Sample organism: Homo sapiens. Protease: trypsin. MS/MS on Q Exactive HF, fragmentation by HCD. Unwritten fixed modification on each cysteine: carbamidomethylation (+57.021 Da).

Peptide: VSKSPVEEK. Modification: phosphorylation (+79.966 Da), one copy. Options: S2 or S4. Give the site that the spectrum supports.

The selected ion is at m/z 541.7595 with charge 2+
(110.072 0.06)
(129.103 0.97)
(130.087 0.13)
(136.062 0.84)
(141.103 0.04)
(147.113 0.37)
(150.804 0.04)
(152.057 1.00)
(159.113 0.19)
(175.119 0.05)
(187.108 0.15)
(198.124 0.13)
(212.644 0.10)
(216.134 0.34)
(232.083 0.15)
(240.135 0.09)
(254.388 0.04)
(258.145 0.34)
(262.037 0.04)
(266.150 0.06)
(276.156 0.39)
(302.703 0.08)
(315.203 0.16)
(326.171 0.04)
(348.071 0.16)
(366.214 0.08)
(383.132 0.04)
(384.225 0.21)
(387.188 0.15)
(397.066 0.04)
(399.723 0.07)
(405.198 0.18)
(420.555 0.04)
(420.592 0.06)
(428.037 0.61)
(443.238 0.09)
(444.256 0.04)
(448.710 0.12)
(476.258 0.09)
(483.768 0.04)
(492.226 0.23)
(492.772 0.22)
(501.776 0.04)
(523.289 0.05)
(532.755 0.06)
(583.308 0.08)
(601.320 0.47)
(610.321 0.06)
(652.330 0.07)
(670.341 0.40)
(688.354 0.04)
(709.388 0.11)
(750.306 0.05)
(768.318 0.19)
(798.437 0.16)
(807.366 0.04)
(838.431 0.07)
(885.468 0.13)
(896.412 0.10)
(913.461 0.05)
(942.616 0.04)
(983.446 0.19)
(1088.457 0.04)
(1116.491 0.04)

Fits S4, not S2: b2 at 187.108, b3 at 315.203 and y6 at 768.318. The modification is on S4: VSKS[Phospho]PVEEK.

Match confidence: 99%
Identified fragments:
mz,ion
129.103,y1-H2O
130.087,y1-NH3
147.113,y1
159.113,a2
187.108,b2
198.124,SK-H2O internal
216.134,SK internal
258.145,y2-H2O
276.156,y2
315.203,b3
326.171,PVE internal
383.132,SKS[Phospho] internal
384.225,b4-H3PO4
387.188,y3-H2O
399.723,y7-H3PO4 2+
405.198,y3
443.238,y8-H3PO4 2+
448.710,y7 2+
492.226,y8 2+
492.772,p-H3PO4 2+
532.755,p-H2O 2+
583.308,y5-H2O
601.320,y5
670.341,y6-H3PO4
709.388,b7-H3PO4
750.306,y6-H2O
768.318,y6
798.437,y7-H3PO4
807.366,b7
838.431,b8-H3PO4
885.468,y8-H3PO4
896.412,y7
983.446,y8